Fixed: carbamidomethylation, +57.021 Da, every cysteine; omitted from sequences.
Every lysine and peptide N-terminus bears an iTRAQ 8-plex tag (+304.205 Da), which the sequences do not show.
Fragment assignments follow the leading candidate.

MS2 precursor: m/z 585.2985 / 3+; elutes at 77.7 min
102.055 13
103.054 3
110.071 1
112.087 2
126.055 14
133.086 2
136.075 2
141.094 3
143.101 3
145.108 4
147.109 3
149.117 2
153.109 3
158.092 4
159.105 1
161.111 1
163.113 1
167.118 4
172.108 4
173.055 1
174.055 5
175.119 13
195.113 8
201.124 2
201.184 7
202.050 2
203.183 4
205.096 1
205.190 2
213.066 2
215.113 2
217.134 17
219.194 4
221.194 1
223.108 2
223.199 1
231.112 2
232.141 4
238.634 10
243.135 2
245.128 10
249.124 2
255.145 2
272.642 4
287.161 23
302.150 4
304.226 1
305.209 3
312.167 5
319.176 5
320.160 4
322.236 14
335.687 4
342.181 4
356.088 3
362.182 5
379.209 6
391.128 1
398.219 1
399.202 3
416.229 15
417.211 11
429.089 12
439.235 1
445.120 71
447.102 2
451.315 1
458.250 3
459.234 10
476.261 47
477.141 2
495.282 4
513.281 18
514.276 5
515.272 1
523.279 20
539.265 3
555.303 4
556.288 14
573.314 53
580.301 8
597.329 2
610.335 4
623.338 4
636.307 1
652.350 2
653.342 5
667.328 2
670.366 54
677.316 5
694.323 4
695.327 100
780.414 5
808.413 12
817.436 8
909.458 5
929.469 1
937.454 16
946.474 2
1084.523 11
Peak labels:
102.055: imm. E
112.087: imm. R-17
158.092: y1-17
167.118: int(PP-28)
173.055: int(GD)
175.119: y1
195.113: int(PP)
205.096: int(FG)
215.113: y2-17
217.134: int(FP-28)
232.141: y2
238.634: y4^2+
243.135: int(IE)
245.128: int(FP)
287.161: y5^2+
302.150: int(PFG)
305.209: cleaved tag
335.687: y6^2+
342.181: int(FPP)
362.182: y3-17
379.209: y3
399.202: int(PPFG)
439.235: int(FPPP)
458.250: y4-18
459.234: y4-17
476.261: y4
495.282: a1
523.279: b1
556.288: y5-17
573.314: y5
580.301: b2
653.342: y6-17
667.328: a3
670.366: y6
677.316: b3-18
695.327: b3
780.414: a4
808.413: b4
817.436: y7
909.458: a5
937.454: b5
946.474: y8
1084.523: b6
Best candidate: W(diox)GDIEFPPPFGR
Conf.: very likely
PTMs: dioxidation on W1 | Molecular formula: C76[13C]7H116N19[15N]O22 | Precursor mass error: -2.4 ppm | Share of listed intensity explained: 65% | Backbone bonds with an ion: 11 of 11 | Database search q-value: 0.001 | Protein: ATP-citrate synthase (Acly, P16638) | Order not fixed by the main ion series: none

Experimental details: The biological source of the sample is Rattus rattus. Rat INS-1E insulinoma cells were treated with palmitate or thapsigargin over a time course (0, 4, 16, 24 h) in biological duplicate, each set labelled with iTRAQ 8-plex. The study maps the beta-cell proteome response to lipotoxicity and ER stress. The digestion used trypsin. MS instrument: LTQ Orbitrap Velos | fragmentation: HCD.